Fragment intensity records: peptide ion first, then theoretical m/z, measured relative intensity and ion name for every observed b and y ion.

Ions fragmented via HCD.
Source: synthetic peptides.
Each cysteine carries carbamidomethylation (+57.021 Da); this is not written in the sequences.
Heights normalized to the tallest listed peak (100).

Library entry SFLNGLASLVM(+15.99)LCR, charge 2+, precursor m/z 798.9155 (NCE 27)
175.119  7 y1, 235.108  34 b2, 335.150  10 y2, 348.192  13 b3, 448.234  9 y3
462.235  6 b4, 483.249  1 y8^2, 519.256  7 b5, 595.269  22 y4, 625.323  3 y11^2
632.340  6 b6, 681.865  8 y12^2, 694.337  29 y5, 703.377  4 b7, 755.399  3 y13^2
790.409  15 b8, 807.422  18 y6, 894.454  70 y7, 903.493  2 b9, 965.491  100 y8
1002.562  1 b10, 1078.575  17 y9, 1135.596  31 y10, 1249.639  28 y11, 1362.723  4 y12

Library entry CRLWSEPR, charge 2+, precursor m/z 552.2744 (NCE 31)
175.119  9 y1, 272.172  100 y2, 317.139  4 b2, 401.214  1 y3, 430.223  1 b3
488.246  5 y4, 616.302  2 b4, 674.326  8 y5, 703.334  5 b5, 787.410  11 y6
832.377  74 b6, 929.430  3 b7

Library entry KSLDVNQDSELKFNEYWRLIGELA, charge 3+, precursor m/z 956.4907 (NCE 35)
203.139  100 y2, 216.134  36 b2, 272.160  6 b5^2, 329.182  3 b6^2, 329.218  33 b3
389.203  8 y4, 393.211  6 b7^2, 444.245  84 b4, 450.725  7 b8^2, 494.241  8 b9^2
502.287  6 y5, 543.314  65 b5, 558.762  7 b10^2, 615.304  4 b11^2, 657.357  25 b6
752.886  36 b13^2, 771.472  45 y7, 785.415  21 b7, 809.907  12 b14^2, 819.936  19 y13^2
874.429  14 b15^2, 876.478  10 y14^2, 900.442  57 b8, 957.552  63 y8, 984.515  12 y16^2
987.474  13 b9, 1042.028  5 y17^2, 1106.058  9 y18^2, 1116.517  64 b10, 1120.615  63 y9
1127.050  7 b18^2, 1163.079  21 y19^2, 1183.592  13 b19^2, 1212.613  26 y20^2, 1229.601  54 b11
1240.134  14 b20^2, 1249.658  35 y10, 1268.645  5 b21^2, 1270.127  14 y21^2, 1326.669  12 y22^2
1333.167  24 b22^2, 1357.696  8 b12, 1363.700  56 y11, 1370.185  14 y23^2, 1510.769  30 y12

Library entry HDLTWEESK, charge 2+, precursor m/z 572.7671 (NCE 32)
147.113  31 y1, 234.145  73 y2, 253.093  100 b2, 327.156  4 b5^2, 363.187  20 y3
366.177  19 b3, 391.677  2 b6^2, 456.198  3 b7^2, 467.225  19 b4, 492.230  18 y4
653.304  16 b5, 678.309  20 y5, 779.357  22 y6, 782.347  24 b6, 892.441  37 y7
911.389  16 b7, 998.421  4 b8, 1007.468  46 y8

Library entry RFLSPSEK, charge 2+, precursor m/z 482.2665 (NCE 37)
147.113  92 y1, 276.155  13 y2, 304.177  7 b2, 363.187  10 y3, 404.216  4 y7^2
417.261  26 b3, 460.240  15 y4, 504.293  100 b4, 547.272  8 y5, 688.378  59 b6
807.425  6 y7, 817.420  49 b7

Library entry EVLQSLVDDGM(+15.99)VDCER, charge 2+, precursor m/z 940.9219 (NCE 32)
175.119  17 y1, 229.118  78 b2, 304.162  8 y2, 342.202  21 b3, 464.192  61 y3
470.261  5 b4, 557.293  13 b5, 579.219  36 y4, 670.377  7 b6, 678.288  25 y5
882.344  50 y7, 997.371  37 y8, 1112.398  100 y9, 1211.467  79 y10, 1324.551  30 y11
1411.583  56 y12, 1539.641  9 y13

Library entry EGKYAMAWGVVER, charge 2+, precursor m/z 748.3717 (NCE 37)
175.119  41 y1, 304.162  4 y2, 403.230  9 y3, 478.230  20 b4, 549.267  9 b5
559.320  28 y5, 680.307  3 b6, 745.399  49 y6, 816.436  64 y7, 947.477  72 y8
1018.514  100 y9, 1181.577  71 y10